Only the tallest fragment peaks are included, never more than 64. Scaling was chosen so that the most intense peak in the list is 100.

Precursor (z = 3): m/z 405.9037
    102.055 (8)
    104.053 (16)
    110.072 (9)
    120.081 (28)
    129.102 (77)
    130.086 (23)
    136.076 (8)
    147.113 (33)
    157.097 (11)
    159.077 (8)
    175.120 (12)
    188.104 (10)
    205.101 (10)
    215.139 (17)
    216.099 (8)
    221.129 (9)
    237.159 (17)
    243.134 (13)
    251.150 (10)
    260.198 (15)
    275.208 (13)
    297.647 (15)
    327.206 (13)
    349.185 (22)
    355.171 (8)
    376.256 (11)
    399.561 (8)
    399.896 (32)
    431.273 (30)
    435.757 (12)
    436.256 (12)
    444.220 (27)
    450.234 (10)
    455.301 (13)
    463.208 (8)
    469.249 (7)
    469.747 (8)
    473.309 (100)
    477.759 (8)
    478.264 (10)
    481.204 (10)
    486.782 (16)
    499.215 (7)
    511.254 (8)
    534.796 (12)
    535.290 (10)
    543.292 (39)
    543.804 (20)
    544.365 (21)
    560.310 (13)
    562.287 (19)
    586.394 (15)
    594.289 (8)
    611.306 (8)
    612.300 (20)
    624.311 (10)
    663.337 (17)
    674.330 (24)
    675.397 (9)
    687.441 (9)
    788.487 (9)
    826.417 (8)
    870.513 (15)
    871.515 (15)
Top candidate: IEANTTIPTKK (prob. 0.99)
Chemical formula: C53H94N14O18
Theoretical neutral mass: 1214.6871 Da
Precursor error: +1.8 ppm
Backbone bonds with an ion: 8 of 10
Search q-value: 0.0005
Protein: Chaperone protein DnaK (dnaK, F0RAD4)
Position in protein: 406-416
Organism: Cellulophaga lytica
Neutral mass: 1214.689 Da
Order taken from the database: I1-E2, A3-N4
Annotated peaks:
mz,ion
102.06,immonium E
129.10,y1-H2O
130.09,y1-NH3
147.11,y1
215.14,a2
237.16,y4++
243.13,b2
275.21,y2
376.26,y3
399.90,precursor-H2O+++
455.30,y4-H2O
473.31,y4
511.25,b5-H2O
543.29,y10-NH3++
586.39,y5
612.30,b6-H2O
687.44,y6
788.49,y7

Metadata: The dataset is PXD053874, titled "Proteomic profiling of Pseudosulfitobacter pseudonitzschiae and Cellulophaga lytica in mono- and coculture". Organisms in this study: Cellulophaga lytica and Pseudosulfitobacter pseudonitzschiae. Conditions of this sample: material: cells from agar colonies; medium: RMAR agar (1.2% agar). Proteolysis was carried out with trypsin. The instrument in this experiment was Orbitrap Exploris 480; ions were fragmented by HCD.